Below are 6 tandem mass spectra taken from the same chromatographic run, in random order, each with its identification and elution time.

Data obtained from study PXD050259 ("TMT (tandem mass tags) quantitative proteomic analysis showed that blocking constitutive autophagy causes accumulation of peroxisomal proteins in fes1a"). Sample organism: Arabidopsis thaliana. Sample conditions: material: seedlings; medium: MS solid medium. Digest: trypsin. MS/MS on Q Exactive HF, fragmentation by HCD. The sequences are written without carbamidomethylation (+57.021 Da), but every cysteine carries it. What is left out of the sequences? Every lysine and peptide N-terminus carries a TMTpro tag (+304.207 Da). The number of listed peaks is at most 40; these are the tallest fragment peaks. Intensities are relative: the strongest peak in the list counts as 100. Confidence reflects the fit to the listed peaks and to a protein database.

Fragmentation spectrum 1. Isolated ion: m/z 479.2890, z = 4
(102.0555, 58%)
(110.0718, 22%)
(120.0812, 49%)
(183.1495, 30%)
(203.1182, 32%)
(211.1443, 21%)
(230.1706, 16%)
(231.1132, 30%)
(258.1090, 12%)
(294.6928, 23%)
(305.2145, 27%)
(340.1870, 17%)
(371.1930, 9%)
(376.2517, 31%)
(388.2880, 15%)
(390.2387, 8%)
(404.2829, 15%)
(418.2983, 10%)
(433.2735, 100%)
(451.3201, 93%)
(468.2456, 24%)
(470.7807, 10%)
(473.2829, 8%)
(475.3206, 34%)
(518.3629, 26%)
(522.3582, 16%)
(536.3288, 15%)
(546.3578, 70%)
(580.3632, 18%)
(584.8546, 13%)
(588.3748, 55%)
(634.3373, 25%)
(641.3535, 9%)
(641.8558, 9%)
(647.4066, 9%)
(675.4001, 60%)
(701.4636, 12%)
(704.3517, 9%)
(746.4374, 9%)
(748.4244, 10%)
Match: AGLEAPLEQIHK
Confidence in the match: 99%
Lower-ranked matches: -
Interpreted peaks: y1 (451.3201), y2 (588.3748), y2²⁺ (294.6928), y3 (701.4636), y6²⁺ (536.3288), y7²⁺ (584.8546), y7³⁺ (390.2387), b1 (376.2517), b2 (433.2735), b3 (546.3578), b4 (675.4001), b5 (746.4374), y5-H2O²⁺ (470.7807), a3 (518.3629), a4 (647.4066), PL-CO internal (183.1495), PL internal (211.1443), EQ internal (258.1090), PLE internal (340.1870), LEQ internal (371.1930), PLEQ internal (468.2456), Imm-E (102.0555), Imm-H (110.0718), cleaved tag (305.2145)
Elution time: 59.8 minutes

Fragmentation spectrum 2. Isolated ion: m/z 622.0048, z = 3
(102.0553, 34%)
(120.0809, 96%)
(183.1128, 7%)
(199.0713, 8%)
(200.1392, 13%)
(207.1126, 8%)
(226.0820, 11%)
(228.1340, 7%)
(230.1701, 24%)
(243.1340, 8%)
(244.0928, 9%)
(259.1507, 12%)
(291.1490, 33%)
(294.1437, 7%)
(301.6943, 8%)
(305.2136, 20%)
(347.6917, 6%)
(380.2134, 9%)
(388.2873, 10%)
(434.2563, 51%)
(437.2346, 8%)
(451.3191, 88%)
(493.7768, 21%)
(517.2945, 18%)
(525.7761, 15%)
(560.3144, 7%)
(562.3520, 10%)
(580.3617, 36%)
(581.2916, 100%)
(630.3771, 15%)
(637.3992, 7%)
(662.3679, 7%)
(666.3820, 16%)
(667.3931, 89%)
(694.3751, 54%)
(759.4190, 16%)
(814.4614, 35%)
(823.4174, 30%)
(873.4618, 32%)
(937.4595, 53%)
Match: EM[+15.9949]LENLFSEK
Confidence in the match: 99%
Lower-ranked matches: -
Interpreted peaks: y1 (451.3191), y2 (580.3617), y3 (667.3931), y4 (814.4614), b1 (434.2563), b2 (581.2916), b3 (694.3751), b4 (823.4174), b5 (937.4595), y2-H2O (562.3520), b2-CH4SO (517.2945), b3-CH4SO (630.3771), b4-CH4SO (759.4190), b5-CH4SO (873.4618), a3 (666.3820), NL-CO internal (200.1392), EN-H2O internal (226.0820), NL internal (228.1340), LE internal (243.1340), EN internal (244.0928), Imm-E (102.0553), Imm-F (120.0809), cleaved tag (305.2136)
Elution time: 74.8 minutes

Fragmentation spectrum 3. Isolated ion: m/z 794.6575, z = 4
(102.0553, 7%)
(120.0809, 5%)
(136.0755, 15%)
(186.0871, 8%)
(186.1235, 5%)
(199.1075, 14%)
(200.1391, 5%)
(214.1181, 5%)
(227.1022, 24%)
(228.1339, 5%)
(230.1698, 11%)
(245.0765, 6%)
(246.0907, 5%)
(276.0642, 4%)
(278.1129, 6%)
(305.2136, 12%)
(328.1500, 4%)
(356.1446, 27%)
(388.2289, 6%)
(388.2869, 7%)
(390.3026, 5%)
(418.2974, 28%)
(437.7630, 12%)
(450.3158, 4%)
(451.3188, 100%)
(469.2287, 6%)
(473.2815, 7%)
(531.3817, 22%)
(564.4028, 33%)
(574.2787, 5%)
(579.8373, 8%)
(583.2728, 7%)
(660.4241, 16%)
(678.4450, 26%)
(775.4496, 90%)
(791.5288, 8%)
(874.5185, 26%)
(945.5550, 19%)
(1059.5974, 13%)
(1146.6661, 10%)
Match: LLEDVANVDCSYNMTPEELNIK
Confidence in the match: 99%
Lower-ranked matches: -
Interpreted peaks: y1 (451.3188), y2 (564.4028), y3 (678.4450), y4 (791.5288), y7 (1146.6661), b1 (418.2974), b2 (531.3817), b3 (660.4241), b4 (775.4496), b5 (874.5185), b6 (945.5550), b7 (1059.5974), a1 (390.3026), AN internal (186.0871), NV-CO internal (186.1235), TP internal (199.1075), LN-CO internal (200.1391), NV internal (214.1181), PE internal (227.1022), LN internal (228.1339), ED internal (245.0765), NM internal (246.0907), DC internal (276.0642), YN internal (278.1129), TPE internal (328.1500), PEE internal (356.1446), PEEL internal (469.2287), PEELN internal (583.2728), Imm-E (102.0553), Imm-Y (136.0755), cleaved tag (305.2136)
Elution time: 77.9 minutes

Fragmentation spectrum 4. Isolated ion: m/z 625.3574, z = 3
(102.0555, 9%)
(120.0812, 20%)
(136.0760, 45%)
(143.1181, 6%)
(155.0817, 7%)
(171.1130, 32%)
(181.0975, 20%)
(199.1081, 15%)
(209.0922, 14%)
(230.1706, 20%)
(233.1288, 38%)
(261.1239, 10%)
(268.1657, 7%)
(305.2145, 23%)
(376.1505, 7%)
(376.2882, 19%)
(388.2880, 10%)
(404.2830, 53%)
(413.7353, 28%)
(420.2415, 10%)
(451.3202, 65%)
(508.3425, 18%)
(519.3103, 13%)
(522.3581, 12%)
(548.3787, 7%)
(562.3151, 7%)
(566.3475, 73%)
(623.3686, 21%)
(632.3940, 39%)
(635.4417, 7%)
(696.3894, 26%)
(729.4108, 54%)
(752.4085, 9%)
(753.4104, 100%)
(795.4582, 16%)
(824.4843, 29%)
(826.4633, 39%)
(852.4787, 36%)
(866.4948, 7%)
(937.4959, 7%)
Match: DVLYASQGIDGK
Confidence in the match: 99%
Lower-ranked matches: -
Interpreted peaks: y1 (451.3202), y2 (508.3425), y3 (623.3686), b1 (420.2415), b2 (519.3103), b3 (632.3940), b4 (795.4582), b5 (866.4948), Imm-Y (136.0760), cleaved tag (305.2145)
Probably co-isolated: VYEGVPTPYDK, 3+, precursor 626.02. Ions: y2 (566.3475), b3 (696.3894), y3 (729.4108), b4 (753.4104), y4 (826.4633), b5 (852.4787)
Elution time: 60.0 minutes

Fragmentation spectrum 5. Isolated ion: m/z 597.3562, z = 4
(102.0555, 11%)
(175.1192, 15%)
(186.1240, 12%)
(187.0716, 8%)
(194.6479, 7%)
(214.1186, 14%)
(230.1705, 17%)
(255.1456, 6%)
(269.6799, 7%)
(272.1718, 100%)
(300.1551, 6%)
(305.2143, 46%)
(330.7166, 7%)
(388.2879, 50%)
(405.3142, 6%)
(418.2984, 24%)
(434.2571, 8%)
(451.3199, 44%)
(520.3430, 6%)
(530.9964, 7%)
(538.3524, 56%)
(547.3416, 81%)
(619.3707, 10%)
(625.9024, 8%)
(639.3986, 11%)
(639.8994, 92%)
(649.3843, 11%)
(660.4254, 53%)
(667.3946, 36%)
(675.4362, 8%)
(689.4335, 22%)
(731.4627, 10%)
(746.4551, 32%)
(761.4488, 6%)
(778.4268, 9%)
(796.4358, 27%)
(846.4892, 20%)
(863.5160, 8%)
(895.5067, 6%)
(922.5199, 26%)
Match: LELADKVNVEESK
Confidence in the match: 99%
Lower-ranked matches: -
Interpreted peaks: y1 (451.3199), y2 (538.3524), y2²⁺ (269.6799), y3 (667.3946), y4 (796.4358), y5 (895.5067), b1 (418.2984), b2 (547.3416), b3 (660.4254), b4 (731.4627), b5 (846.4892), b6²⁺ (639.8994), b7²⁺ (689.4335), b8²⁺ (746.4551), y2-H2O (520.3430), y3-H2O (649.3843), y4-H2O (778.4268), VN-CO internal (186.1240), AD internal (187.0716), VN internal (214.1186), LAD internal (300.1551), ADK internal (619.3707), DKVN internal (761.4488), Imm-E (102.0555), cleaved tag (305.2143)
Elution time: 65.5 minutes

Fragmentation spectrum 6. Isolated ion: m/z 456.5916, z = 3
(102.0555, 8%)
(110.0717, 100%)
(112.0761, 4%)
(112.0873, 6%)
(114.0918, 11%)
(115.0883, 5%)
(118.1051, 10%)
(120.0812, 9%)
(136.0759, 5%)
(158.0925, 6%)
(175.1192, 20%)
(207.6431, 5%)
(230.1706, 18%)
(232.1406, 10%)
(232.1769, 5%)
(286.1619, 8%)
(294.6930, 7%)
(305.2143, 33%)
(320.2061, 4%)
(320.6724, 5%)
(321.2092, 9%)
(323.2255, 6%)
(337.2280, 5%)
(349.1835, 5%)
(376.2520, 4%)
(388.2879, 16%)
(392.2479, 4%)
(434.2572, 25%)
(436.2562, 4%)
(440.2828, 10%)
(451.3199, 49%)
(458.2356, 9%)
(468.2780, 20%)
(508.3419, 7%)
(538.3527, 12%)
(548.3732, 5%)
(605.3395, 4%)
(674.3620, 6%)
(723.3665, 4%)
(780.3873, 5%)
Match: MGTEGHK
Confidence in the match: 98%
Lower-ranked matches: -
Interpreted peaks: y1 (451.3199), y2²⁺ (294.6930), b1 (436.2562), b4 (723.3665), b5 (780.3873), Imm-E (102.0555), Imm-H (110.0717), cleaved tag (305.2143)
Elution time: 21.3 minutes